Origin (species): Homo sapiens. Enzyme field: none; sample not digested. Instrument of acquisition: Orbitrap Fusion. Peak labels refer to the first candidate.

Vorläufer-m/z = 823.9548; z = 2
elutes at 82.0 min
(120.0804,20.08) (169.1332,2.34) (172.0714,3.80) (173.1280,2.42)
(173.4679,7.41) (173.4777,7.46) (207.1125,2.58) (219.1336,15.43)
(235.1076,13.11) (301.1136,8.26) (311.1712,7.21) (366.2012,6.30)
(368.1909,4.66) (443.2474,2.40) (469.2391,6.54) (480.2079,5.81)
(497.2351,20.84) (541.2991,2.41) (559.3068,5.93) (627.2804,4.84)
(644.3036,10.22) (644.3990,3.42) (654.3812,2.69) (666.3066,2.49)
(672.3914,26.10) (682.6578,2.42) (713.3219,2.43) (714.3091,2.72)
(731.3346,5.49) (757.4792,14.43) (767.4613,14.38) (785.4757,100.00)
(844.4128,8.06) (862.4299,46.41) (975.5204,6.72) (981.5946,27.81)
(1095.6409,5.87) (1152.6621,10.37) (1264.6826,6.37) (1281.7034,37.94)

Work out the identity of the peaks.
y(2) at 219.1336, y(3) at 366.2012, y(6) at 666.3066, y(8) at 862.4299, y(9) at 975.5204, b(5) at 559.3068, b(6) at 672.3914, b(7) at 785.4757, b(9) at 981.5946, b(10) at 1095.6409, b(11) at 1152.6621, b(12) at 1281.7034, y(8)-H2O at 844.4128, b(5)-H2O at 541.2991, b(6)-H2O at 654.3812, b(7)-H2O at 767.4613, b(12)-NH3 at 1264.6826, a(6) at 644.3990, a(7) at 757.4792, int(NG) at 172.0714, int(FS-CO) at 207.1125, int(FS) at 235.1076, int(NGE) at 301.1136, int(PVN) at 311.1712, int(PVNG) at 368.1909, int(TVEL) at 443.2474, int(PVNGE) at 497.2351, int(PVNGEF) at 644.3036, immonium F at 120.0804

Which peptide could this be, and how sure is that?
KTTVELLPVNGEFSL
Chance of being right: 0.99